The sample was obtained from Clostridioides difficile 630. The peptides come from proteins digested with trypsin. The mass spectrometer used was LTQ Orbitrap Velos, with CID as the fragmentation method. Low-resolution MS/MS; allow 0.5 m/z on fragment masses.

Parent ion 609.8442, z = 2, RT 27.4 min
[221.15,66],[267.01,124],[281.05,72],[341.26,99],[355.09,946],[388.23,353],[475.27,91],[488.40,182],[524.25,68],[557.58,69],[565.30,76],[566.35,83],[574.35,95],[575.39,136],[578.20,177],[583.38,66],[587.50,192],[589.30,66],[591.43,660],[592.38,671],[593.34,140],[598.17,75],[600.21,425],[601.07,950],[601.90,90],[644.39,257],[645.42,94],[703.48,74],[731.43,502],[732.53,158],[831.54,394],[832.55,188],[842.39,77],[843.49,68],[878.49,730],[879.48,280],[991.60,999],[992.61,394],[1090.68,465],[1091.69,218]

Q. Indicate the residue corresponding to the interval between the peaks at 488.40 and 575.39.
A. Gap of 86.99 observed, consistent with residue mass 87.03 for serine (S).

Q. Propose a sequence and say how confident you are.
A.
* KVIFSGAQPSGK (99%)

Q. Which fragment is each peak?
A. {"b3": 341.26, "y4": 388.23, "b4": 488.40, "b5-H2O": 557.58, "b5": 575.39, "y6": 587.50, "parent-H2O^2": 601.07, "y7": 644.39, "y7 13C": 645.42, "b7": 703.48, "y8": 731.43, "y8 13C": 732.53, "b8": 831.54, "b8 13C": 832.55, "y9": 878.49, "y9 13C": 879.48, "y10": 991.60, "y10 13C": 992.61, "y11": 1090.68, "y11 13C": 1091.69}

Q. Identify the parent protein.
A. Tryptophan--tRNA ligase (trpS, Q182U4), residues 5 to 16.